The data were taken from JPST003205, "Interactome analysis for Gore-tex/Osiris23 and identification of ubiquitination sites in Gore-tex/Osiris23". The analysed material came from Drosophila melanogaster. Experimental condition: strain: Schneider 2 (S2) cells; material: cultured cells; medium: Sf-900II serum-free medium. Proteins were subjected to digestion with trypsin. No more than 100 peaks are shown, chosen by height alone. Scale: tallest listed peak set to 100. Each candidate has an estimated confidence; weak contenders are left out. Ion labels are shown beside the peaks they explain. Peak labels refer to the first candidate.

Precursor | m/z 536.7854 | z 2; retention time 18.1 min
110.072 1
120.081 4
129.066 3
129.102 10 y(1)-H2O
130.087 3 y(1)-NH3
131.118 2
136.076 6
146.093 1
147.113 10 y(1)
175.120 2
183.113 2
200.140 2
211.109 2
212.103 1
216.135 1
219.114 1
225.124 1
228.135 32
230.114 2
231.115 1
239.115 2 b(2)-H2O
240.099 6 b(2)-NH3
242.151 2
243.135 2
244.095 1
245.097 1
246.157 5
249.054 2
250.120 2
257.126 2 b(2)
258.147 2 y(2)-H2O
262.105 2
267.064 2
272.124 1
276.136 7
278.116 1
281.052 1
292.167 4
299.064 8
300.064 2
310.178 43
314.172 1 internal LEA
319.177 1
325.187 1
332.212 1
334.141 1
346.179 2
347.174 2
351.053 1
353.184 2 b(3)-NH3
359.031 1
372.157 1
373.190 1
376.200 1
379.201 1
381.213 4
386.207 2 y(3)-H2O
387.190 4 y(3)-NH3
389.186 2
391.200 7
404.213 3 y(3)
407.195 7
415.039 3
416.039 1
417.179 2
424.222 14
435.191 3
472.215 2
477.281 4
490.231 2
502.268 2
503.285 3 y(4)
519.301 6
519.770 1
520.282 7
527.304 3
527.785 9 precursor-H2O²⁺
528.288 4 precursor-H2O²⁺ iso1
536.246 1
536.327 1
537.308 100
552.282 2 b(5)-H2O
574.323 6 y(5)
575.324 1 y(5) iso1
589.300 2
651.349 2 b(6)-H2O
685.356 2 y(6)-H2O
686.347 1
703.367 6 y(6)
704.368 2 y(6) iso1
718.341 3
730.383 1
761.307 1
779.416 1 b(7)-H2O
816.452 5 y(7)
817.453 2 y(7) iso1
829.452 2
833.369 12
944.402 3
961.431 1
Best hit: QQLEAVQEK - 99%
Precursor mass error: +0.2 ppm
Backbone bonds with an ion: 6 of 8
Source protein: Kinesin-like protein Klp61F (Klp61F, P46863)
Residues: 849-857
Taxon: Drosophila melanogaster
Precursor neutral mass: 1071.556 Da
Order not fixed by the main ion series: Q7-E8